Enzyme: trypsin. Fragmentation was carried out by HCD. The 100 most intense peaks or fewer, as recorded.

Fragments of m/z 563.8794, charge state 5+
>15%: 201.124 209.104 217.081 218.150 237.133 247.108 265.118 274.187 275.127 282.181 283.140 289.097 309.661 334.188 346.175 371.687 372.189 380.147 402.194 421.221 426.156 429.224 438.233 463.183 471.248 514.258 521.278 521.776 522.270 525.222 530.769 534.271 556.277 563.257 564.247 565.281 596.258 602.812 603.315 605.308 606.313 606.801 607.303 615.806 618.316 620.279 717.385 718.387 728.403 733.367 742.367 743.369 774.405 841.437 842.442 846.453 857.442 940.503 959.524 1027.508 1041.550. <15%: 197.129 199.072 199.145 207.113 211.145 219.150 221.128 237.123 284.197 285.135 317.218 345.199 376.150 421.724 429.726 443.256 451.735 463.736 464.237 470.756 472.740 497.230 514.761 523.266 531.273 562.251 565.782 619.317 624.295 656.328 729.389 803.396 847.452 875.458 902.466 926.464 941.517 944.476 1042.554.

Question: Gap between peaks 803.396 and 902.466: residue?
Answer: The difference is 99.070, which corresponds to valine (V), residue mass 99.068.

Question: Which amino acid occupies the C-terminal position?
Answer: Lysine, written K.

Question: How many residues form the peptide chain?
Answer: It contains 26 residues.

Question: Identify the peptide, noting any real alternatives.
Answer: GQPVHHFVGTSTFSEYTVVHAGC(cam)VAK [0.99]

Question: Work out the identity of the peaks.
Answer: 218.150 (y2+) | 317.218 (y3+) | 534.271 (y5+) | 605.308 (y6+) | 742.367 (y7+) | 371.687 (y7++) | 841.437 (y8+) | 421.221 (y8++) | 940.503 (y9+) | 470.756 (y9++) | 1041.550 (y10+) | 521.278 (y10++) | 602.812 (y11++) | 283.140 (b3+) | 656.328 (b6+) | 803.396 (b7+) | 902.466 (b8+) | 451.735 (b8++) | 530.769 (b10++) | 201.124 (y2-NH3+) | 615.806 (b12-H2O++) | 289.097 (internal AGC(cam)) | 334.188 (internal PVH) | 380.147 (internal SEY) | 426.156 (internal HAGC(cam)) | 471.248 (internal PVHH) | 618.316 (internal PVHHF) | 717.385 (internal PVHHFV) | 372.189 (y7++ iso1) | 421.724 (y8++ iso1) | 521.776 (y10++ iso1) | 531.273 (b10++ iso1) | 603.315 (y11++ iso1) | 606.313 (y6+ iso1) | 619.317 (internal PVHHF iso1) | 718.387 (internal PVHHFV iso1) | 743.369 (y7+ iso1) | 842.442 (y8+ iso1) | 1042.554 (y10+ iso1)

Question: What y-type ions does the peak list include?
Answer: y2, y3, y5, y6, y7, y8, y9, y10 and y11.